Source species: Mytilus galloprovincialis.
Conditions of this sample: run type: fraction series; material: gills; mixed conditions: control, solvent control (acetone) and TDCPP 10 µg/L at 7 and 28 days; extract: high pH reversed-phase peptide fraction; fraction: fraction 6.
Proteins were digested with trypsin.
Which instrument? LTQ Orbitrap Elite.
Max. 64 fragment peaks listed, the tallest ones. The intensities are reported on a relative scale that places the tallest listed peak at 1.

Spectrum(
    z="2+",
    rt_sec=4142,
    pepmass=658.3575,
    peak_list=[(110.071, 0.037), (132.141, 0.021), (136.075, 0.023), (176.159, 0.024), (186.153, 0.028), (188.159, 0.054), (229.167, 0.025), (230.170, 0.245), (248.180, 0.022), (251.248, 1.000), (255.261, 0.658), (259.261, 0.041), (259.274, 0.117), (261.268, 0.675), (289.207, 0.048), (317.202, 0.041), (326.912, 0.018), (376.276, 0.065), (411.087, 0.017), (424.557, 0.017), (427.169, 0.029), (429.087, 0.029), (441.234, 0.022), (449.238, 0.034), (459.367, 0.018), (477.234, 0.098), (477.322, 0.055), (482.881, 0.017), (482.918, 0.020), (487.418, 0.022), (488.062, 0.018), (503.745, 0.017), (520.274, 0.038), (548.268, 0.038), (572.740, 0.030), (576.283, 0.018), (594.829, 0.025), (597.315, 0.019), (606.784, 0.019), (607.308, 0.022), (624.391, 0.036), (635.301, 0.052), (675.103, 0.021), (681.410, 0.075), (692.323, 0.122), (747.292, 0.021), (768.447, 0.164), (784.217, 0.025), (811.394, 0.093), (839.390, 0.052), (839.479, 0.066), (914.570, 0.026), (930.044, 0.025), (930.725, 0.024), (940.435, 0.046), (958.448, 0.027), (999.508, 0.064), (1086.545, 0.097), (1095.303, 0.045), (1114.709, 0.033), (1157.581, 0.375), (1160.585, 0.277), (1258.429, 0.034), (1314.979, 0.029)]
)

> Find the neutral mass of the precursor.
1314.700 Da; that is (m/z − 1.00728) times 2.

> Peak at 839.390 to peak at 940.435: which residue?
With a residue mass of 101.048, threonine (T) matches the gap of 101.045.

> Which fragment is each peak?
cleaved tag at 230.170, a1 at 289.207, b1 at 317.202, y1 at 376.276, a2 at 449.238, b2 at 477.234, y2 at 477.322, a3 at 520.274, b3 at 548.268, a4 at 607.308, y3 at 624.391, b4 at 635.301, y4 at 681.410, b5 at 692.323, y5 at 768.447, a6 at 811.394, b6 at 839.390, y6 at 839.479, b7 at 940.435, y7 at 999.508

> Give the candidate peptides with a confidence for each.
[TMT6plex]-SC[Carbamidomethyl]ASGFTK[TMT6plex] - 0.99

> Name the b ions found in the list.
b1, b2, b3, b4, b5, b6 and b7.

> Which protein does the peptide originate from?
Sulfatase N-terminal domain-containing protein (MGAL_10B068148, A0A8B6FY52), residues 729 to 736; it is shared, with other genes numbering 1.